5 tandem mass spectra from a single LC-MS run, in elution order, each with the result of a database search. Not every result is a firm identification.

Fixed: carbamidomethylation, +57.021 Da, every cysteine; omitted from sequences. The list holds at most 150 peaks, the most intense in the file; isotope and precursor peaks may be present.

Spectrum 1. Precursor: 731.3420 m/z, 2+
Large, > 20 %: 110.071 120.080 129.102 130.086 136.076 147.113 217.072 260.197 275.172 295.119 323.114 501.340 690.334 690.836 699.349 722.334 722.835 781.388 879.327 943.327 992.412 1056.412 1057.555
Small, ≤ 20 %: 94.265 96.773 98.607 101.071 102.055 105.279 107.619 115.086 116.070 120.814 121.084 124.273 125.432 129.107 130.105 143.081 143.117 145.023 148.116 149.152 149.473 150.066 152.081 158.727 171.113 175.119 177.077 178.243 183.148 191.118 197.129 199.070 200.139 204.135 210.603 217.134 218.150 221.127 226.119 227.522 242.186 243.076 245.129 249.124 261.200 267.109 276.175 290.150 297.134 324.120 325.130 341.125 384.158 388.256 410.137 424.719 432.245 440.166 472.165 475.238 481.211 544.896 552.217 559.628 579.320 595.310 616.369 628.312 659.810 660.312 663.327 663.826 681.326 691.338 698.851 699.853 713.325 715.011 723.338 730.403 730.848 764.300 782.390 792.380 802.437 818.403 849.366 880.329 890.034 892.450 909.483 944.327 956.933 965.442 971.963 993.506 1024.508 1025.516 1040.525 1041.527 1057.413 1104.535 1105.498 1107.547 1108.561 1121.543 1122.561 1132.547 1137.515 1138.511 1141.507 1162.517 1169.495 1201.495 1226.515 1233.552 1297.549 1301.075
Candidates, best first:
  AAFM[+15.9949]DKWYGDIK at M+1, probability 0.90
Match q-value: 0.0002 | Precursor neutral mass: 1460.669 Da (M+1 peak)
Peak labels: y1 147.113; y2 260.197; y4 432.245; y5 595.310; y6 781.388; y7 909.483; y8 1024.508; y10²⁺ 659.810; b2 143.081; b3 290.150; b5 552.217; b10 1201.495; y1-H2O 129.102; y1-NH3 130.086; y2-H2O 242.186; y7-NH3 892.450; y9-CH4SO 1107.547; b7-NH3 849.366; b11-NH3 1297.549; a2 115.086; p-CH4SO²⁺ 698.851; p-NH3²⁺ 722.334; p²⁺ 730.848; FM[+15.9949]D internal 410.137; Imm-F 120.080; Imm-Y 136.076; Imm-F+i 121.084; y1-H2O+i 130.105; y1+i 148.116; y2+i 261.200; y10²⁺+i 660.312; p-CH4SO²⁺+i 699.349; p-CH4SO²⁺+2i 699.853; p-NH3²⁺+i 722.835; p-NH3²⁺+2i 723.338; y6+i 782.390; y8+i 1025.516

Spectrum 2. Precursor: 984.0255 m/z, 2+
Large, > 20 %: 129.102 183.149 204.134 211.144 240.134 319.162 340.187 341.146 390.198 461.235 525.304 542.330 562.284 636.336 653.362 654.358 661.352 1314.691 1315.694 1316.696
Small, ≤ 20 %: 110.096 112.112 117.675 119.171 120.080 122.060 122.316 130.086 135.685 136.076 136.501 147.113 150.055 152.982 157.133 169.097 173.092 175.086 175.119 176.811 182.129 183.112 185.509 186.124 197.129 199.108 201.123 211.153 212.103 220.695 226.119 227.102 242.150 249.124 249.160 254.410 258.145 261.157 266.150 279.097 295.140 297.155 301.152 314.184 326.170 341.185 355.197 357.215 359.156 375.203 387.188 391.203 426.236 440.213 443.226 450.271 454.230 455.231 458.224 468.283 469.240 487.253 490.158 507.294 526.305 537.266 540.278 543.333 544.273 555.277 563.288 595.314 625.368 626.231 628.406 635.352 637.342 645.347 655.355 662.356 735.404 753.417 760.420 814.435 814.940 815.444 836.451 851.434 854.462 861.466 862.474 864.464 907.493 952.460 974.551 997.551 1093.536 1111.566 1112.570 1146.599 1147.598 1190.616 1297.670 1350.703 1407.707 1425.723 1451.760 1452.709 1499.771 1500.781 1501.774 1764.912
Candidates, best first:
  [+26.0157]-LAEKGQPAGDLTVVTAADGK, probability 0.90
Precursor mass error: -0.3 ppm | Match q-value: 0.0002 | Precursor neutral mass: 1966.036 Da
Peak labels: y1 147.113; y2 204.134; y3 319.162; y4 390.198; y5 461.235; y6 562.284; y7 661.352; y8 760.420; y9 861.466; y10 974.551; y12 1146.599; y14 1314.691; y16 1499.771; y17²⁺ 814.435; b2 211.144; b3 340.187; b4 468.283; b5 525.304; b6 653.362; y1-H2O 129.102; y1-NH3 130.086; y2-H2O 186.124; y3-H2O 301.152; y5-H2O 443.226; y6-H2O 544.273; y14-NH3 1297.670; y15-NH3 1425.723; b4-H2O 450.271; b5-H2O 507.294; b6-H2O 635.352; b6-NH3 636.336; b12-NH3 1190.616; b12-H2O²⁺ 595.314; b13-NH3²⁺ 645.347; a1 112.112; a2 183.149; a6 625.368; PA internal 169.097; TA internal 173.092; TV-H2O internal 183.112; TV internal 201.123; QP internal 226.119; EK-H2O internal 240.134; EK internal 258.145; QPA internal 297.155; KGQ internal 314.184; PAGD internal 341.146; TAAD internal 359.156; GDLT internal 387.188; PAGDL internal 454.230; PAGDLT internal 555.277; y4+i 391.203; PAGDL internal+i 455.231; b5+i 526.305; y6+i 563.288; b6-NH3+i 637.342; y7+i 662.356; y17²⁺+i 814.940; y17²⁺+2i 815.444; y9+i 862.474; y12+i 1147.598; y14+i 1315.694; y14+2i 1316.696; y16+i 1500.781; y16+2i 1501.774

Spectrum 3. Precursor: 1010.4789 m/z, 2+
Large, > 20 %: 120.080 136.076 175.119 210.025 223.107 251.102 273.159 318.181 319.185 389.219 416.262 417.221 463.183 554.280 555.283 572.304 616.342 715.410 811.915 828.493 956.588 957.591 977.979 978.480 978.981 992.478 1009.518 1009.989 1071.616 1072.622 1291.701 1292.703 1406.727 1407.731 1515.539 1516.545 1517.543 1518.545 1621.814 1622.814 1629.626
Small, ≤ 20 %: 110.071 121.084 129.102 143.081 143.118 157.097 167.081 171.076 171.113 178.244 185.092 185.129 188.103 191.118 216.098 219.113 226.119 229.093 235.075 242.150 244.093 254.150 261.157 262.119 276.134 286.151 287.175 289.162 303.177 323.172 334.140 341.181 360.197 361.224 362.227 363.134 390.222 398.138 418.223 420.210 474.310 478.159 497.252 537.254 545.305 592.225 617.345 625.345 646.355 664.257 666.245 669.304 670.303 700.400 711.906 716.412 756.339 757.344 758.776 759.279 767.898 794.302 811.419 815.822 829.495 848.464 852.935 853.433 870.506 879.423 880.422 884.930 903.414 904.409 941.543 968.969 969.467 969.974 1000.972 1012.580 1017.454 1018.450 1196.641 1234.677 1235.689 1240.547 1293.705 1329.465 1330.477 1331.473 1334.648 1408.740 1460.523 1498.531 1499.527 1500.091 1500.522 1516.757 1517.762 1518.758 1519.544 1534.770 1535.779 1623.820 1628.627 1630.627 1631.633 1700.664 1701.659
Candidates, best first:
  SYM[+15.9949]SQDGYDKLVAELQR at M+1, probability 0.99
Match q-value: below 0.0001 | Precursor neutral mass: 2018.943 Da (M+1 peak)
Peak labels: y1 175.119; y2 303.177; y3 416.262; y4 545.305; y5 616.342; y6 715.410; y7 828.493; y8 956.588; y9 1071.616; y10 1234.677; y11 1291.701; y11²⁺ 646.355; y12 1406.727; y13²⁺ 767.898; y14 1621.814; y14²⁺ 811.419; y15²⁺ 884.930; b2 251.102; b3 398.138; y2-NH3 286.151; y13-NH3 1517.762; y15-CH4SO²⁺ 852.935; b3-CH4SO 334.140; b6-CH4SO 664.257; b11-CH4SO 1240.547; a2 223.107; p-CH4SO²⁺ 977.979; p-H2O²⁺ 1000.972; M[+15.9949]SQ internal 363.134; M[+15.9949]SQD internal 478.159; Imm-Y 136.076; y5+i 617.345; y6+i 716.412; y14²⁺+i 811.915; y7+i 829.495; y15-CH4SO²⁺+i 853.433; y8+i 957.591; p-CH4SO²⁺+i 978.480; p-CH4SO²⁺+2i 978.981; y9+i 1072.622; y10+i 1235.689; y11+i 1292.703; y11+2i 1293.705; y12+i 1407.731; y12+2i 1408.740; y13-NH3+i 1518.758; y14+i 1622.814; y14+2i 1623.820

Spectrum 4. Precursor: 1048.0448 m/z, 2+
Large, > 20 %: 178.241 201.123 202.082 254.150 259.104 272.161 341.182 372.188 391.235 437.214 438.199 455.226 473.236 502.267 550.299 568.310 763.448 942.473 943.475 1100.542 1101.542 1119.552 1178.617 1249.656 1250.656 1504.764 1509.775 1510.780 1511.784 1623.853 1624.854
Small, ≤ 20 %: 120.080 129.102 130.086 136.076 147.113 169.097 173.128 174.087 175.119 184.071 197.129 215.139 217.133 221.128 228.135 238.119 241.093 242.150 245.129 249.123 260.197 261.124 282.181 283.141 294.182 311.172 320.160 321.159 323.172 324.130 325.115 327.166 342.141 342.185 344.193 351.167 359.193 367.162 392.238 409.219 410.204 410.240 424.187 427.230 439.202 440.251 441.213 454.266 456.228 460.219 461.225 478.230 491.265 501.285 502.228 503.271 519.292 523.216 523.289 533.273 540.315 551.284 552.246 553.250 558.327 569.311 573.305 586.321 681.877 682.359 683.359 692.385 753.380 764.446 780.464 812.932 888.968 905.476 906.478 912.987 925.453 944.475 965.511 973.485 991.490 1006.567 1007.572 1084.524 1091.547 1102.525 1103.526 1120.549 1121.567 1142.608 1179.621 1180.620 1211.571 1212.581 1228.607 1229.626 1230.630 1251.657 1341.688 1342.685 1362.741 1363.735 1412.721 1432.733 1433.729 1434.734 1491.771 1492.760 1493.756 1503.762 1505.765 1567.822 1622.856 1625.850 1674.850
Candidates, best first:
  NSGLTIPALQGTPYYQPFK, probability 0.99
Precursor mass error: -1.7 ppm | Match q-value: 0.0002 | Precursor neutral mass: 2094.075 Da
Peak labels: y1 147.113; y2 294.182; y3 391.235; y4 519.292; y5 682.359; y7 942.473; y9 1100.542; y10 1228.607; y11 1341.688; y12 1412.721; y13 1509.775; y14 1622.856; b2 202.082; b3 259.104; b4 372.188; b5 473.236; b6 586.321; y1-H2O 129.102; y1-NH3 130.086; y4-H2O 501.285; y4-NH3 502.267; y7-NH3 925.453; y10-NH3 1211.571; y13-H2O 1491.771; y13-NH3 1492.760; b2-H2O 184.071; b3-H2O 241.093; b5-H2O 455.226; b6-H2O 568.310; a2 174.087; a4 344.193; a6 558.327; GLT-H2O internal 254.150; GLT internal 272.161; IPA internal 282.181; SGLT internal 359.193; PALQ internal 410.240; PYY internal 424.187; PYYQ internal 552.246; Imm-F 120.080; Imm-Y 136.076; y3+i 392.238; b5-H2O+i 456.228; y4-NH3+i 503.271; PYYQ internal+i 553.250; b6-H2O+i 569.311; y5+i 683.359; y7+i 943.475; y7+2i 944.475; y9+i 1101.542; y10-NH3+i 1212.581; y11+i 1342.685; y13-NH3+i 1493.756; y13+i 1510.780; y13+2i 1511.784

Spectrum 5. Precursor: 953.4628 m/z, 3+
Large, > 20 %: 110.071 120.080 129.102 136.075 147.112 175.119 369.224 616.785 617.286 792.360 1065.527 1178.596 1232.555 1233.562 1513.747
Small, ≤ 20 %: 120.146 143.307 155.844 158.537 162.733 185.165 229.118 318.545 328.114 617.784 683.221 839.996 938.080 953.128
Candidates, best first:
  GLDVDDLTHVINYGLPDDIESYTHR at M+1, probability 0.60
Precursor neutral mass: 2857.367 Da (M+1 peak)
Peak labels: y1 175.119; y6 792.360; y10 1232.555; y10²⁺ 616.785; b10 1065.527; b11 1178.596; p³⁺ 953.128; LD internal 229.118; PDD internal 328.114; Imm-H 110.071; Imm-Y 136.075; y10²⁺+i 617.286; y10²⁺+2i 617.784; y10+i 1233.562

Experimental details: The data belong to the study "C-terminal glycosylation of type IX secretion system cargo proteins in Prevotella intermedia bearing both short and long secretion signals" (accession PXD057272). The sample under study is from Prevotella intermedia ATCC 25611 = DSM 20706. Experimental condition: strain: ATCC 25611; medium: brain-heart infusion and tryptic soy broth with hemin, vitamin K and cysteine; time: 24 h growth. Protease for the digest: trypsin. Spectra from Orbitrap Fusion Lumos.